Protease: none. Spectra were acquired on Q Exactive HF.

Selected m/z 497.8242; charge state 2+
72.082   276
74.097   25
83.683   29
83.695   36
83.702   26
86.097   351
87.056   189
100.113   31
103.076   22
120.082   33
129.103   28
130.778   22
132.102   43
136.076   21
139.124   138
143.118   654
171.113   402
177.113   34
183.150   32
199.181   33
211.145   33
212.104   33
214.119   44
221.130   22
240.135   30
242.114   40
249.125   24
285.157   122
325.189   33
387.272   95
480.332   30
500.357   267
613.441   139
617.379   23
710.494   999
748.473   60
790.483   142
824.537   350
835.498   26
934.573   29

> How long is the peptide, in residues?
The peptide is 9 residues long.

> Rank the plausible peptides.
AVNPLLRVI - near certain

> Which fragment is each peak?
710.494 (y6), 143.118 (a2), 171.113 (b2), 86.097 (immonium L/I), 824.537 (y7), 72.082 (immonium V), 500.357 (y4), 87.056 (immonium N), 613.441 (y5), 285.157 (b3), 387.272 (y3), 214.119 (VN internal), 132.102 (y1), 211.145 (PL internal), 325.189 (NPL internal), 212.104 (NP internal), 183.150 (PL-CO internal), 480.332 (PLLR internal)